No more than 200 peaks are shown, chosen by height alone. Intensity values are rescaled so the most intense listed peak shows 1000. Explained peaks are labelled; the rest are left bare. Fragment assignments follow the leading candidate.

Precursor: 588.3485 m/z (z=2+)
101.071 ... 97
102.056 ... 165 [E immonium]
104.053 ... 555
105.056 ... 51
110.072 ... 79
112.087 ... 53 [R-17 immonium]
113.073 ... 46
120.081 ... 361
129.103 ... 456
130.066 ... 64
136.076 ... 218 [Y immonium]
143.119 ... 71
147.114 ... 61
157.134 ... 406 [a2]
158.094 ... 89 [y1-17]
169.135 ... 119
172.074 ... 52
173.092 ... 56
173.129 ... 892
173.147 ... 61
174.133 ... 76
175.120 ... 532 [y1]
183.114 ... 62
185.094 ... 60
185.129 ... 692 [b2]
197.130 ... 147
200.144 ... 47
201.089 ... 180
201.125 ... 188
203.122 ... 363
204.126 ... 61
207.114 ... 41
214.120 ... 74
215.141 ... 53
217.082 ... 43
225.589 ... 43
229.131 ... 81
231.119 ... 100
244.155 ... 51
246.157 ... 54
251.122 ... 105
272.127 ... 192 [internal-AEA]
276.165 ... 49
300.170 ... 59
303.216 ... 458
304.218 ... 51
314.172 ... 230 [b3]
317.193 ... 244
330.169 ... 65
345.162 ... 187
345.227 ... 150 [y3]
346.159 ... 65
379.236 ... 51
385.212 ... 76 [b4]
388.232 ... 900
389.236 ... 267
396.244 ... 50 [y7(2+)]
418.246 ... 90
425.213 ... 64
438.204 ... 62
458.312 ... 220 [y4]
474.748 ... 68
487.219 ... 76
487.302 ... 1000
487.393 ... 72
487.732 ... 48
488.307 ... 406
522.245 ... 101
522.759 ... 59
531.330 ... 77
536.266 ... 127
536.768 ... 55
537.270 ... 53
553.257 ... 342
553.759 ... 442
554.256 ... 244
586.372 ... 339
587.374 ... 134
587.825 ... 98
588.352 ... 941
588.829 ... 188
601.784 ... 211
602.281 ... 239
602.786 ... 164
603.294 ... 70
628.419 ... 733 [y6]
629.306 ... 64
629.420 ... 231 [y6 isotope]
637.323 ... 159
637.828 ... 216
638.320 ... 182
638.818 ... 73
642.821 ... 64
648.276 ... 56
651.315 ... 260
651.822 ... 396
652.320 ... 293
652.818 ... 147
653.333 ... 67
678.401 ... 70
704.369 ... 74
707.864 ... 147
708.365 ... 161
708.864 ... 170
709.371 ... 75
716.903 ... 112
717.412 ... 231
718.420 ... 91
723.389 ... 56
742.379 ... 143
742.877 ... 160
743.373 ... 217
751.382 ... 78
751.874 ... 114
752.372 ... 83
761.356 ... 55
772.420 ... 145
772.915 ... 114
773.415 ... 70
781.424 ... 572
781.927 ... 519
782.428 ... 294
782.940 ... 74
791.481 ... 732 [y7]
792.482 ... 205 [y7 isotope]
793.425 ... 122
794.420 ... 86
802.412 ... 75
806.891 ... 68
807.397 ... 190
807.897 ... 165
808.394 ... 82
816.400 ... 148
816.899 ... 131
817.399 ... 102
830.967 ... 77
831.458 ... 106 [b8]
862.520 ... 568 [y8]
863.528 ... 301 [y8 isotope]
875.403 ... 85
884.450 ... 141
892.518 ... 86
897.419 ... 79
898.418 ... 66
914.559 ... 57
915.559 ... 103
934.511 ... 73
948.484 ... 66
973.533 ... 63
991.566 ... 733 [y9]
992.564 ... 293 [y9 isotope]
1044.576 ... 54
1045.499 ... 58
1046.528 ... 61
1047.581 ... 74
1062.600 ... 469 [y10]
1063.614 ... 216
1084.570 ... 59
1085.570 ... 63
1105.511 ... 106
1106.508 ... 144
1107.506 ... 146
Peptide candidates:
#1 IAEAYGILGIR (very strong, 99%)
Formula: C54H90N14O15
Mass error: +9.7 ppm
Share of listed intensity explained: 25%
Species: Acididesulfobacillus acetoxydans
Measured neutral mass: 1174.682 Da
Apparently also in the isolation window: MVNIAMHGHNPVLSEMVVAAAR/4 at m/z 587.55, with b2 231.119, y2 246.157, y3 317.193, b3 345.162, y4 388.232, y5 487.302, y6 586.372, y7 717.412, b10 1105.511

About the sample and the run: Species sampled: Acididesulfobacillus acetoxydans. Recorded for this sample: strain: DSM 29876; material: cells; medium: anoxic basal medium with glycerol and yeast extract; time: mid-exponential phase; treatment: nitrate as electron acceptor (20 mM nitrate). Digestion of the proteins employed trypsin. The spectra come from Orbitrap Exploris 480, and fragmentation was by HCD.